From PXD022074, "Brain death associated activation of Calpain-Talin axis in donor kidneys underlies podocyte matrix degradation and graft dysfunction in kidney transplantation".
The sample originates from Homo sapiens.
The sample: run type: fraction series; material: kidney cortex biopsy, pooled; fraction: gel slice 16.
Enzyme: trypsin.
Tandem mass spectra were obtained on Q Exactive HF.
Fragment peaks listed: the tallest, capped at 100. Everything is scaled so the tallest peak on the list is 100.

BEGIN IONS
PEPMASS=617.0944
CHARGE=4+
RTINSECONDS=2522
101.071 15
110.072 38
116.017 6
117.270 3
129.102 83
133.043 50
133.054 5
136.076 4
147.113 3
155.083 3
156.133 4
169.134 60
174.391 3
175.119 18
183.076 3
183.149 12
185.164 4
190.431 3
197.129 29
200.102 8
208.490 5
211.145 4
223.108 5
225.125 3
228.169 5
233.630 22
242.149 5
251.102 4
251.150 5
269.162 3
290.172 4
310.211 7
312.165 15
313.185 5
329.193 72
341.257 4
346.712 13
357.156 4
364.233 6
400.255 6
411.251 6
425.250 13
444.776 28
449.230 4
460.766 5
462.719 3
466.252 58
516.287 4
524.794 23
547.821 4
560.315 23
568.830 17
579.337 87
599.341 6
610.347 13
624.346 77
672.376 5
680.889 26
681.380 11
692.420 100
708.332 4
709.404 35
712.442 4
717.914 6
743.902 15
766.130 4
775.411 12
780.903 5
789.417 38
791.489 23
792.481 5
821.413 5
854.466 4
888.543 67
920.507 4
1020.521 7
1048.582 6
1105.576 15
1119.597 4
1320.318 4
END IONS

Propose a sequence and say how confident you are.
{"KVLQATAHAQAQLGC(+57.02)PVIIHPGR": "high, 99%"}

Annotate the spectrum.
immonium Q = 101.071 | immonium H = 110.072 | immonium C(cam) = 133.043 | int PG = 155.083 | int PV-CO = 169.134 | y1 = 175.119 | int PV = 197.129 | int QA = 200.102 | b2-NH3 = 211.145 | b2 = 228.169 | y4^2+ = 233.630 | int LQ = 242.149 | int IH = 251.150 | y5^2+ = 290.172 | int PVI = 310.211 | y3-NH3 = 312.165 | int LQA = 313.185 | y3 = 329.193 | b3 = 341.257 | y6^2+ = 346.712 | int C(+57.02)PV = 357.156 | int IIH = 364.233 | b8^2+ = 425.250 | y8^2+ = 444.776 | y4-NH3 = 449.230 | b9^2+ = 460.766 | y4 = 466.252 | b10-NH3^2+ = 516.287 | b10^2+ = 524.794 | b11^2+ = 560.315 | y5 = 579.337 | b12^2+ = 624.346 | b13-NH3^2+ = 672.376 | b13^2+ = 680.889 | y6 = 692.420 | b14^2+ = 709.404 | b7 = 712.442 | b15-NH3^2+ = 780.903 | b15^2+ = 789.417 | y7 = 791.489 | y8 = 888.543 | b10 = 1048.582 | y21^2+ = 1119.597

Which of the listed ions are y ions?
y1, y3, y4, y5, y6, y7, y8 and y21.

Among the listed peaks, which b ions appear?
b2, b3, b7, b8, b9, b10, b11, b12, b13, b14 and b15.

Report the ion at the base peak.
The m/z 692.420 peak is y6, meaning the last 6 residues (IIHPGR), charge 1+.

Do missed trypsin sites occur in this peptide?
Number missed: 1, directly after K1.